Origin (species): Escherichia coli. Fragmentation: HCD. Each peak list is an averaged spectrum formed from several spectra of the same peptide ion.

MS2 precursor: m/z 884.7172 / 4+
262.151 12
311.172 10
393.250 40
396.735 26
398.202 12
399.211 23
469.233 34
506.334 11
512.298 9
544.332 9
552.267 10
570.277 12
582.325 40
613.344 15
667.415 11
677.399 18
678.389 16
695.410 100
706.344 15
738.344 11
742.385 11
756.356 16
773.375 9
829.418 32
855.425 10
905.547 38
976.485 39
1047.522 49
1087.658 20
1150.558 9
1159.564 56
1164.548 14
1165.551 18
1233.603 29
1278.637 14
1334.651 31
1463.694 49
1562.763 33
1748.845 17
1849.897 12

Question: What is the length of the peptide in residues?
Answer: Residues: 31.

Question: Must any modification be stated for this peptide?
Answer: Modifications to report: none.

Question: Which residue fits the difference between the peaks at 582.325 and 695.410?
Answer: The separation is 113.085, consistent with leucine or isoleucine (L/I) at residue mass 113.084.

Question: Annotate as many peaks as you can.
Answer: {"262.151": "y2+", "311.172": "internal-PNV", "398.202": "b4+", "399.211": "y3+", "469.233": "internal-PELE", "512.298": "y4+", "570.277": "internal-PELET", "582.325": "b6+", "613.344": "y5+", "667.415": "a7+", "677.399": "b7-H2O+", "678.389": "b7-NH3+", "695.410": "b7+", "742.385": "y6+", "756.356": "internal-PELETW", "773.375": "y19+++", "829.418": "y7+", "905.547": "b9+", "976.485": "y8+", "1047.522": "y9+", "1087.658": "b11-H2O+", "1150.558": "y19-H2O++", "1159.564": "y19++", "1233.603": "y10+", "1334.651": "y11+", "1463.694": "y12+", "1562.763": "y13+", "1748.845": "y14+", "1849.897": "y15+"}

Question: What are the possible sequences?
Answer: SPNVALLPLISIPELETWVETWAFSETIHSR
Estimated probability: 99%

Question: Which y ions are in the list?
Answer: y2, y3, y4, y5, y6, y7, y8, y9, y10, y11, y12, y13, y14, y15 and y19.

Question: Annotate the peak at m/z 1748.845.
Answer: It is y14+ at m/z 1748.845: the last 14 residues (WVETWAFSETIHSR), charge 1+.